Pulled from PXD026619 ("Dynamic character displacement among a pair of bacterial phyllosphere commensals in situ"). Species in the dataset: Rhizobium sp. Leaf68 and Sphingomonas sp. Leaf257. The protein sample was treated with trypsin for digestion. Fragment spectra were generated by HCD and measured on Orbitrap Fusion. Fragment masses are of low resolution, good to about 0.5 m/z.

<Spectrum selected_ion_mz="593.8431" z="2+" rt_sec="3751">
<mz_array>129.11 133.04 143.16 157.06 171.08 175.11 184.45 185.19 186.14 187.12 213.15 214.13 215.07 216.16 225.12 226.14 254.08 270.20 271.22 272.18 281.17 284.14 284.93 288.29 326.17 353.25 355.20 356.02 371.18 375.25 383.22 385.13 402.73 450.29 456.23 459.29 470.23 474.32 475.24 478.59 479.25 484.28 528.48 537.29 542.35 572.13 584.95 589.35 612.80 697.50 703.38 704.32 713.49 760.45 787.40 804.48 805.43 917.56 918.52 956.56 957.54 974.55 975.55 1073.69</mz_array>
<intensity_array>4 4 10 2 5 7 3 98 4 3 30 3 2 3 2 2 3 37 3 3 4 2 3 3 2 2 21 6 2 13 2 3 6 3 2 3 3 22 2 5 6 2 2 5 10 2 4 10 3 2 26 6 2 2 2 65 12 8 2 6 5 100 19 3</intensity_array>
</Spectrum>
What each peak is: [(175.11, "y1"), (288.29, "y2"), (375.25, "y3"), (474.32, "y4"), (589.35, "y5"), (703.38, "y6"), (804.48, "y7"), (402.73, "y7 2+"), (917.56, "y8"), (459.29, "y8 2+"), (974.55, "y9"), (1073.69, "y10"), (537.29, "y10 2+"), (213.15, "b2"), (270.20, "b3"), (484.28, "b5"), (713.49, "b7"), (157.06, "y1-H2O"), (787.40, "y7-NH3"), (956.56, "y9-H2O"), (185.19, "a2"), (355.20, "a4"), (584.95, "p-H2O 2+"), (475.24, "y4 isotope"), (704.32, "y6 isotope"), (805.43, "y7 isotope"), (918.52, "y8 isotope"), (975.55, "y9 isotope")]
Best match: LVGLTNDVSLR
Posterior probability: 99%
Modified residues: none
Molecular formula: C51H91N15O17
Calculated mass: 1185.6717 Da
Intensity explained: 81%
Cleavages seen: 10 of 10
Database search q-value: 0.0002